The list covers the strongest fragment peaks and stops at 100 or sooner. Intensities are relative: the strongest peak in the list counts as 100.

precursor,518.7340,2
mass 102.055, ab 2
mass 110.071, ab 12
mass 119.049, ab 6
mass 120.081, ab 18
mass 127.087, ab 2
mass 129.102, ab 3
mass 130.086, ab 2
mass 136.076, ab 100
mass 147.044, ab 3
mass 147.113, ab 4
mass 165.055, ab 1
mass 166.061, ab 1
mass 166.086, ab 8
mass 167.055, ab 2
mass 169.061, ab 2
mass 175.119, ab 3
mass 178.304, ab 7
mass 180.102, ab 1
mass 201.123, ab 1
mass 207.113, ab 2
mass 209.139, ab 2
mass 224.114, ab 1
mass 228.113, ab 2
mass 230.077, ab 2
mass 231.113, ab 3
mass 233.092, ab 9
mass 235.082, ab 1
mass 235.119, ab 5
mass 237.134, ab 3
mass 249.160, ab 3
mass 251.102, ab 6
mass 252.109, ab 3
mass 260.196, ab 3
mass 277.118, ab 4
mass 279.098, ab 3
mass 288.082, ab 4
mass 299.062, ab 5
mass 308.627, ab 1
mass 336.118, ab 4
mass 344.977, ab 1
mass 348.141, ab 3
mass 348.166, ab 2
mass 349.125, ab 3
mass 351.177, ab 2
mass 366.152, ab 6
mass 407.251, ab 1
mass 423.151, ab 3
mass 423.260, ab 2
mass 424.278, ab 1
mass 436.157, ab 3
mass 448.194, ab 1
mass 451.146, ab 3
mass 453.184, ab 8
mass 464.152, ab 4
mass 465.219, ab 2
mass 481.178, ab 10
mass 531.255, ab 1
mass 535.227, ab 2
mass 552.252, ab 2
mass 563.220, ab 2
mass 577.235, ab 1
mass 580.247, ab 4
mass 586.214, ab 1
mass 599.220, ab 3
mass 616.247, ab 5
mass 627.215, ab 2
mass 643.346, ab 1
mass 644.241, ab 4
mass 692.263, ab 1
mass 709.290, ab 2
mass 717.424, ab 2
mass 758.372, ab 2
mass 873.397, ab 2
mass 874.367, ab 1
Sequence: YDDGYYIK (high)
Modifications: none | Elemental formula: C49H65N9O16 | Share of listed intensity explained: 42% | Bonds covered: 7 of 7 | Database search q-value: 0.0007 | Neutral mass: 1035.453 Da | Order taken from the database: none
Peak labels:
m/z 129.102: y1-H2O
m/z 130.086: y1-NH3
m/z 136.076: Y immonium
m/z 147.113: y1
m/z 251.102: a2
m/z 260.196: y2
m/z 279.098: b2
m/z 288.082: internal-DDG
m/z 336.118: internal-DGY
m/z 423.151: a4
m/z 423.260: y3
m/z 451.146: b4
m/z 643.346: y5
m/z 758.372: y6
m/z 873.397: y7

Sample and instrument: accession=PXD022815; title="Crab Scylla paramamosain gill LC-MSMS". Sample organism: Scylla paramamosain. Peptides were produced with trypsin as the protease. Instrument: Orbitrap Fusion Lumos (fragmentation by HCD).